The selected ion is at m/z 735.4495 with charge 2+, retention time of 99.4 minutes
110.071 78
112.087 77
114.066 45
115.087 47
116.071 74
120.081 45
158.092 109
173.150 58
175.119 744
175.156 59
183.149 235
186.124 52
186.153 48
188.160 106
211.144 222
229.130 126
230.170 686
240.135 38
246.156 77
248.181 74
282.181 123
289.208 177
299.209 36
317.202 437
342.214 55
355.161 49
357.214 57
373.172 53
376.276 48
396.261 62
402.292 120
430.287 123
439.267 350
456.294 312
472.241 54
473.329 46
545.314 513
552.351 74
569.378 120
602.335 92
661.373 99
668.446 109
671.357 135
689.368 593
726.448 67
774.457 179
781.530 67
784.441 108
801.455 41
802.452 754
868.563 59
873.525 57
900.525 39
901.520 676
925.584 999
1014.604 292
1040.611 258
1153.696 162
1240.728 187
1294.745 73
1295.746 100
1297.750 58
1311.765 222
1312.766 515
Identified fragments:
  175.12 y1
  246.16 y2
  456.29 y4
  569.38 y5
  668.45 y6
  781.53 y7
  868.56 y8
  925.58 y9
  1040.61 y10
  1153.70 y11
  317.20 b1
  430.29 b2
  545.31 b3
  602.34 b4
  689.37 b5
  802.45 b6
  901.52 b7
  1014.60 b8
  158.09 y1-NH3
  229.13 y2-NH3
  342.21 y3-NH3
  439.27 y4-NH3
  552.35 y5-NH3
  671.36 b5-H2O
  784.44 b6-H2O
  289.21 a1
  402.29 a2
  661.37 a5
  774.46 a6
  873.53 a7
  726.45 precursor-H2O(2+)
  183.15 internal LP-CO
  211.14 internal LP
  282.18 internal PLA
  357.21 internal GSIV
  373.17 internal IDGS
  112.09 immonium R-NH3
  230.17 intact tag
Leading candidate: [TMT6plex]-SIDGSIVLPLAR
Certainty: high, 99%
Lower-ranked matches: none in contention
Modifications: a TMT 6/10/11-plex tag on the N-terminus | Error: +1.9 ppm | Share of listed intensity explained: 81% | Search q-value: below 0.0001 | Source protein: Endoplasmic reticulum transmembrane helix translocase (ATP13A1, Q9HD20) | Position in protein: 786-797 | Residues whose order the peaks leave open: P9-L10

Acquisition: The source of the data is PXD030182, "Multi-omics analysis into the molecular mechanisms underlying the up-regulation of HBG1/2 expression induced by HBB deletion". The sample was sourced from Homo sapiens. Peptides were produced with trypsin as the protease. Fragmentation by HCD; spectra measured on LTQ Orbitrap.